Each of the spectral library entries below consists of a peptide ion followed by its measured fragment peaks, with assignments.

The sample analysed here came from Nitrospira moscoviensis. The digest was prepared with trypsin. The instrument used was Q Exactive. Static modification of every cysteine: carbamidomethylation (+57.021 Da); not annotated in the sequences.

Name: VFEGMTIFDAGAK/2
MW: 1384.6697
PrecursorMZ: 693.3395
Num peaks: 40
102.055 5 imm. E
104.053 6 imm. M
110.071 13
120.080 100 imm. F
129.102 19 y1-H2O
130.065 4
130.086 4 y1-NH3
136.075 12
144.080 7
147.112 12 y1
155.081 4
159.091 4
171.090 6
175.118 8
185.164 5
187.071 6 EG internal
187.144 4 TI-CO internal
215.138 5 TI internal
218.148 5 y2
219.148 84 a2
247.143 29 b2
249.122 12 FE-CO internal
275.170 12 y3
277.116 9 FE internal
285.159 5
290.115 4 GMT internal
334.138 13 FEG internal
346.207 28 y4
383.136 5
401.148 6
461.234 13 y5
514.230 4
608.301 23 y6
721.385 12 y7
822.433 17 y8
953.460 4
1010.491 16 y10
1121.517 5 y11-H2O
1139.531 11 y11
1140.520 4
Probability correct: 0.99

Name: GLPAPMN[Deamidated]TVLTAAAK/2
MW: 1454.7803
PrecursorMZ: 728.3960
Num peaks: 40
110.071 23
115.087 12
120.081 21
129.102 18 y1-H2O
130.065 11
130.086 11 y1-NH3
131.118 14
136.075 100
141.102 33
143.117 19 a2
147.112 12 y1
153.102 20 b2-H2O
169.096 37
171.113 10 b2
175.118 37
201.105 32
207.112 77
221.855 10
226.118 17
229.099 11
235.105 26
242.150 15
246.154 14
268.165 19 b3
293.109 11
401.214 12
559.298 47 y11++
574.354 10 y6
607.331 11
812.446 12
832.444 45
889.495 42 y9
926.471 15
976.480 22
1020.520 13
1033.434 12
1091.508 16
1117.569 20
1214.584 15
1220.536 21
Probability correct: 0.95

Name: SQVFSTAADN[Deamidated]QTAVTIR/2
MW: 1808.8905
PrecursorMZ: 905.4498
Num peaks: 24
153.586 6
175.118 21 y1
181.061 9
199.070 12 b2-NH3
209.037 7
216.097 100 b2
292.029 5
315.165 41 b3
389.252 14 y3
425.518 6
470.362 7
572.325 6
660.397 8 y6
788.457 37 y7
836.236 7
888.417 12
903.487 29 y8
1019.517 7
1089.551 20 y10
1160.581 18 y11
1261.638 9 y12
1348.680 16 y13
1349.664 11
1495.740 13 y14
Probability correct: 0.98

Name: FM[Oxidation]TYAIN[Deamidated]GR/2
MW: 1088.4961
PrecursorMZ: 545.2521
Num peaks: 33
84.044 19
84.081 25
86.097 100 imm. L/I
94.750 9
101.071 11
110.071 42
112.087 9 imm. R-NH3
120.081 68 imm. F
129.102 31
131.955 8
136.075 37 imm. Y
147.112 14
147.541 8
153.066 8
169.133 9
173.128 15
175.118 32 y1
185.164 9
193.096 23
199.179 10
202.106 23
203.117 17
209.038 9
214.085 96
231.111 14 b2-CH4SO
232.139 70 y2
295.111 10 b2
356.088 9
531.282 36 y5
590.306 12
694.348 11 y6
795.388 34 y7
811.419 12
Probability correct: 0.98